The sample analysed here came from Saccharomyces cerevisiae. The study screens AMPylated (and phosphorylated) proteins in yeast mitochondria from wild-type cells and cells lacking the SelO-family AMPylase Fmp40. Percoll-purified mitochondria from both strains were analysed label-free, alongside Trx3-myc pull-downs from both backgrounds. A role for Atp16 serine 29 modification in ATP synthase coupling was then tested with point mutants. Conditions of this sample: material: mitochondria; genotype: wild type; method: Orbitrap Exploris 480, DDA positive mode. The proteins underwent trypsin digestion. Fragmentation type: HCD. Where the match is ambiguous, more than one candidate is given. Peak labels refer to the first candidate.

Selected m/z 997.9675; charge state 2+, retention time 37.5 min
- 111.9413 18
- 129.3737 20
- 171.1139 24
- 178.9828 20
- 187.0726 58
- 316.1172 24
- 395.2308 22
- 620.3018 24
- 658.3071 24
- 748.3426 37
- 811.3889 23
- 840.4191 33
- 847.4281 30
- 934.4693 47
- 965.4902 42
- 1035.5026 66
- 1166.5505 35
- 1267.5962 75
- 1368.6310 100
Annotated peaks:
b2	187.0726
b3	316.1172
y5	620.3018
y6	748.3426
b8-H2O	811.3889
y15 2+	840.4191
y7	847.4281
y8	934.4693
y9	1035.5026
y10	1166.5505
y11	1267.5962
y12	1368.6310
Top hit: GEEPTLTTMTSVQTNEEK 0.90
Molecular formula: C81H135N21O35S | Theoretical neutral mass: 1993.9150 Da | Error: +2.7 ppm | Matched intensity: 77% | Backbone bonds with an ion: 10 of 17 | From protein: Protein MSS18 (MSS18, P08593) | Position in protein: 96-113 | Protein's organism: Saccharomyces cerevisiae